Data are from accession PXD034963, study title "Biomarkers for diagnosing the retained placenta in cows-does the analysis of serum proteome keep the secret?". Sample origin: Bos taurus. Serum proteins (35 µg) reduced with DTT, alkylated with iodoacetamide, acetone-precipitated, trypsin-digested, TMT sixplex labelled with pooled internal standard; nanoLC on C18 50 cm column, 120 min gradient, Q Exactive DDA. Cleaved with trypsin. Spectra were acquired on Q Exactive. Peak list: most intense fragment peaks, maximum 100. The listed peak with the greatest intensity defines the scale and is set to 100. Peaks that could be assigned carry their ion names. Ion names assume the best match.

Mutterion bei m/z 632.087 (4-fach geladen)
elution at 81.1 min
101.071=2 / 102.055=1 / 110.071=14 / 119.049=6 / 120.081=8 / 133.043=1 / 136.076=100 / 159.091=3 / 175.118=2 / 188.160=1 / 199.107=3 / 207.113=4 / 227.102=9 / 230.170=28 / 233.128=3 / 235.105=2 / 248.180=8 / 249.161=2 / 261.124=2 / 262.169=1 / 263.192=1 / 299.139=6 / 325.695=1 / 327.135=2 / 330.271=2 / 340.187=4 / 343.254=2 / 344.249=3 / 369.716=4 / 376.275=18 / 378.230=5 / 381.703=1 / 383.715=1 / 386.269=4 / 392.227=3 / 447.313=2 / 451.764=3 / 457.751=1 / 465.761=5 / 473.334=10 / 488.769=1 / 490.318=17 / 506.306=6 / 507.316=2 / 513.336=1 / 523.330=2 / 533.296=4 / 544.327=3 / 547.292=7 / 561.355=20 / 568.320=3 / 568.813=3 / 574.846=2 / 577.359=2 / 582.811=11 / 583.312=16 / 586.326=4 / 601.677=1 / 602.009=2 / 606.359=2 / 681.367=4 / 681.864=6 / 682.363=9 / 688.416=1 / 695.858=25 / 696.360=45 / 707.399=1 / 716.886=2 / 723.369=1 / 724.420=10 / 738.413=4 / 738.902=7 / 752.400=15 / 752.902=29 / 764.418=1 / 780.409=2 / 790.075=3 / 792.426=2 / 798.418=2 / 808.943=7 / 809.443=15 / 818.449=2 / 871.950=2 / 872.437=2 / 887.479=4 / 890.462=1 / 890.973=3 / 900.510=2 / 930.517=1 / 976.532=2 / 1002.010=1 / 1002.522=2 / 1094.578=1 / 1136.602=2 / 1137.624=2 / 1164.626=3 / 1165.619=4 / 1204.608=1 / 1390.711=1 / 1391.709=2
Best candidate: no confident match
Observed mass: 2524.319 Da